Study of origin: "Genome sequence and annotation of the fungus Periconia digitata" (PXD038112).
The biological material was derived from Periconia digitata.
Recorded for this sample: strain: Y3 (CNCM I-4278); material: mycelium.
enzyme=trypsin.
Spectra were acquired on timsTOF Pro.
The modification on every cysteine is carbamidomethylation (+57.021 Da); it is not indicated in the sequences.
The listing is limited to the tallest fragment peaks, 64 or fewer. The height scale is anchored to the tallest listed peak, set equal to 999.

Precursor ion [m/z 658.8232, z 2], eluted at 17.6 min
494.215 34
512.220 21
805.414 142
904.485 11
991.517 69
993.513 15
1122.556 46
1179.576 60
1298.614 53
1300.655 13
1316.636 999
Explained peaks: 805.414 (y6), 904.485 (y7 +V), 991.517 (y8 +S), 1122.556 (y9 +M), 1179.576 (y10 +G), 494.215 (b5-H2O), 1316.636 (precursor)
Ranked matches:
1) HGMSVPEYIQR	99%
PTMs: none
Error: -1.9 ppm
Intensity explained: 93%
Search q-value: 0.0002
Source protein: Translocation protein SEC62 (PDIGIT_LOCUS7103, A0A9W4UEV4)
Protein positions: 39-49
Protein's organism: Periconia digitata
Measured neutral mass: 1315.632 Da